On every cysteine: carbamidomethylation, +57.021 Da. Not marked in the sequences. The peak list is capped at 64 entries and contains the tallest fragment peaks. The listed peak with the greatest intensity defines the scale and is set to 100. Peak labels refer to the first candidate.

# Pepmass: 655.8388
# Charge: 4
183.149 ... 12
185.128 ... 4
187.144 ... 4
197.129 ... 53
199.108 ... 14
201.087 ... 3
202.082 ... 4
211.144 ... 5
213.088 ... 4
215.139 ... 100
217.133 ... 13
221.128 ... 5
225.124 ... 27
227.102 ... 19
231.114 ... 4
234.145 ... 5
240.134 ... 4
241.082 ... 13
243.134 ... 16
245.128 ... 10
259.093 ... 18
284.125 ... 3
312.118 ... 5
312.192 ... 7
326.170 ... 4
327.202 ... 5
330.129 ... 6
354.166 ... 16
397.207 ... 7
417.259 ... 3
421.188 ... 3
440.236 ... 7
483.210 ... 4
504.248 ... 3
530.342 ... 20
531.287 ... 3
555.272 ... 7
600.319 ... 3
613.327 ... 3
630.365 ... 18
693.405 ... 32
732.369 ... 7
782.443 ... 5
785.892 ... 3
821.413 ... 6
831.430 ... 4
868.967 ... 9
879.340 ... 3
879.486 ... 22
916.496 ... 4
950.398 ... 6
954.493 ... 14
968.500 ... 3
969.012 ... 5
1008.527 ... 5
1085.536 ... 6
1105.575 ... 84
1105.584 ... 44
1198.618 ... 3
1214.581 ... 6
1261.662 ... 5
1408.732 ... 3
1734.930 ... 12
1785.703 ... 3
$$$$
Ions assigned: 215.14 (a(2)); 1105.58 (y(8)); 197.13 (internal-VP); 693.41 (y(5)); 225.12 (b(2)-H2O); 879.49 (y(6)); 530.34 (y(4)); 227.10 (internal-PE); 259.09 (internal-EE); 630.37 (internal-PTKFGV); 243.13 (b(2)); 354.17 (b(3)-H2O); 199.11 (internal-PT); 241.08 (internal-EE-H2O); 1734.93 (y(14)); 330.13 (internal-EEA); 312.12 (internal-EEA-H2O); 327.20 (internal-PTK); 1008.53 (y(7)); 1261.66 (y(10)); 326.17 (internal-VPE); 483.21 (b(4)-H2O); 185.13 (internal-AI); 202.08 (internal-SN); 1408.73 (y(11)); 201.09 (internal-EA); 968.50 (y(16)++); 417.26 (y(3))
Best candidate: EIEEAISNPTKFGVPEWYLNRK
Reliability: 0.99
Modifications: none; Formula: C120H182N30O36; Theoretical neutral mass: 2619.3333 Da; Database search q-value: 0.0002; Taxon: Nitrososphaera viennensis; Stretches of unproven order: E1-I2, E3-I6, S7-N8, P9-K11, G13-V14, N20-K22

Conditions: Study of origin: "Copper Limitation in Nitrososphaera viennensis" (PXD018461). Origin (species): Nitrososphaera viennensis EN76. Experimental condition: strain: EN76; material: cells; treatment: copper limitation (TETA chelator); time: 13 days; extract: TRIzol protein extract. The sample was digested using trypsin. The mass spectrometer used for acquisition was Q Exactive Plus. The software merged each recognised isotope cluster into one peak at charge 1.